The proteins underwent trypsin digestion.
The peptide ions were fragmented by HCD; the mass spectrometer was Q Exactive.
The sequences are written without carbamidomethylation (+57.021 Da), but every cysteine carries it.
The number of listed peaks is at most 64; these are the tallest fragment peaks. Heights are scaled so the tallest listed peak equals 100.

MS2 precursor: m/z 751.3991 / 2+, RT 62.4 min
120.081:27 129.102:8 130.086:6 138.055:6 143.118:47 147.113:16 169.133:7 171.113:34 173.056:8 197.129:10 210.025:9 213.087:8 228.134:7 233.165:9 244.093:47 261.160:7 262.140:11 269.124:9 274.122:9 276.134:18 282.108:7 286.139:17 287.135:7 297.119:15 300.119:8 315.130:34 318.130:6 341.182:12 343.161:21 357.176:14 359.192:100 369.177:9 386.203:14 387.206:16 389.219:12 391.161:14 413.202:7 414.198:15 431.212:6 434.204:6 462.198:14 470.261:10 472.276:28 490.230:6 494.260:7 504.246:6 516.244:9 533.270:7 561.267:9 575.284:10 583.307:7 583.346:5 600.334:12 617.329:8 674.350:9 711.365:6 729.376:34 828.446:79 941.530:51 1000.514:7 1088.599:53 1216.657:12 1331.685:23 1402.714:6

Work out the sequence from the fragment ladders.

The neutral mass of the precursor (m/z 751.3991, 2+) is 1500.784 Da.

Take water plus a proton (19.018) as the start and read the y series from the C-terminus:
y1 147.113: +128.095 = K
y2 262.140: +115.027 = D
y3 359.192: +97.052 = P
y4 472.276: +113.084 = L/I
y5 600.334: +128.058 = Q
y6 729.376: +129.042 = E
y7 828.446: +99.070 = V
y8 941.530: +113.084 = L/I
y9 1088.599: +147.069 = F
y ion 1216.657: +128.058 = possibly Q, or A + G (order not shown)
y ion 1331.685: +115.028 = D
y ion 1402.714: +71.029 = A
From the last y ion to the whole peptide (MH+): 99.08 = V

b ladder, read from the N-terminal end, beginning with a proton (1.007):
b2 171.113: +170.106 = possibly A + V, or G + L/I (order not shown)
b3 286.139: +115.026 = D
b4 343.161: +57.022 = G
b5 414.198: +71.037 = A
b6 561.267: +147.069 = F
b7 674.350: +113.083 = L/I

The peptide comes out as VADGAFIVEQLPDK, calculated mass 1500.782 Da. Note that the steps do not separate L from I.

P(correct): 99%
Fragment assignments:
- immonium F, 120.081
- y1-H2O, 129.102
- y1-NH3, 130.086
- a2, 143.118
- y1, 147.113
- b2, 171.113
- int. DG, 173.056
- int. PD, 213.087
- int. FI-CO, 233.165
- int. ADG, 244.093
- int. FI, 261.160
- y2, 262.140
- int. GAF, 276.134
- b3, 286.139
- int. ADGA, 315.130
- y3-H2O, 341.182
- b4, 343.161
- int. VEQ, 357.176
- y3, 359.192
- a5, 386.203
- int. GAFI, 389.219
- int. DGAF, 391.161
- b5, 414.198
- int. IVEQ, 470.261
- y4, 472.276
- a6, 533.270
- b6, 561.267
- y5-NH3, 583.307
- y5, 600.334
- b7, 674.350
- y6-H2O, 711.365
- y6, 729.376
- y7, 828.446
- y8, 941.530
- y9, 1088.599
- y11, 1216.657
- y12, 1331.685
- y13, 1402.714